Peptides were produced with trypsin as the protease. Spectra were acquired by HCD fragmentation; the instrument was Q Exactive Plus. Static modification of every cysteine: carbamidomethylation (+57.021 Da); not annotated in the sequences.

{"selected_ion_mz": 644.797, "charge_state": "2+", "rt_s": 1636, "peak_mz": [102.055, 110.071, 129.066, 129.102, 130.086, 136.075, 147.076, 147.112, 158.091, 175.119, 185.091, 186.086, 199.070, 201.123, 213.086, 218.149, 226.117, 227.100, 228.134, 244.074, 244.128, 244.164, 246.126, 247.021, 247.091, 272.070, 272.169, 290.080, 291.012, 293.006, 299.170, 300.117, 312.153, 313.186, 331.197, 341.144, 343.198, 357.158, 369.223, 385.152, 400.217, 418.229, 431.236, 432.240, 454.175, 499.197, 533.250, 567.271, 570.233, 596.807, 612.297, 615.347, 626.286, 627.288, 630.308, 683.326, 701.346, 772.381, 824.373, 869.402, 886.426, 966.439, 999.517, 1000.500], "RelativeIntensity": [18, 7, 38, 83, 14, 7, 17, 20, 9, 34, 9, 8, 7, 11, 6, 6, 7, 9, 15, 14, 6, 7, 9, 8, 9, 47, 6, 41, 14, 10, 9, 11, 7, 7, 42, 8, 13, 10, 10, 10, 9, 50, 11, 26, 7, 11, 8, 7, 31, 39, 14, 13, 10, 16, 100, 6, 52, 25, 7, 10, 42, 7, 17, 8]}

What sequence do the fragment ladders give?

The 2+ precursor at m/z 644.797 corresponds to a neutral mass of 1287.579 Da.

The y series goes from the C-terminus, and its starting value is water plus a proton (19.018):
y1 147.112: +128.094 = K
y3 331.197: +184.085 = tentatively P + S, order unknown
y4 418.229: +87.032 = S
y5 533.250: +115.021 = D
y6 630.308: +97.058 = P
y7 701.346: +71.038 = A
y8 772.381: +71.035 = A
y9 886.426: +114.045 = N
y10 999.517: +113.091 = L/I
End of the y ladder to MH+: 289.07 = tentatively C(+57.02) + E, order unknown

Together the steps give (289.07 Da)LNAAPDS(184.085 Da)K, with each open stretch written as its mass. I and L are not distinguished.

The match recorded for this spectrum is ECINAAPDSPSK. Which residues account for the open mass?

289.07 Da is EC(cam), whose residues add up to 289.073.
184.085 Da is PS, whose residues add up to 184.085.
Whole peptide: calculated 1287.577 Da, measured 1287.579.

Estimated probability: 99%
Labelled peaks: y1+ at 147.11 | y3+ at 331.20 | y4+ at 418.23 | y5+ at 533.25 | y6+ at 630.31 | y7+ at 701.35 | y8+ at 772.38 | y9+ at 886.43 | y10+ at 999.52 | b2+ at 290.08 | y1-H2O+ at 129.10 | y1-NH3+ at 130.09 | y3-H2O+ at 313.19 | y4-H2O+ at 400.22 | y6-H2O+ at 612.30 | y9-NH3+ at 869.40 | b2-H2O+ at 272.07 | b3-H2O+ at 385.15 | b4-H2O+ at 499.20 | b5-H2O+ at 570.23 | a1+ at 102.06 | int NA-CO at 158.09 | int SP at 185.09 | int NA at 186.09 | int PD at 213.09 | int IN at 228.13 | int INA at 299.17 | int PDS at 300.12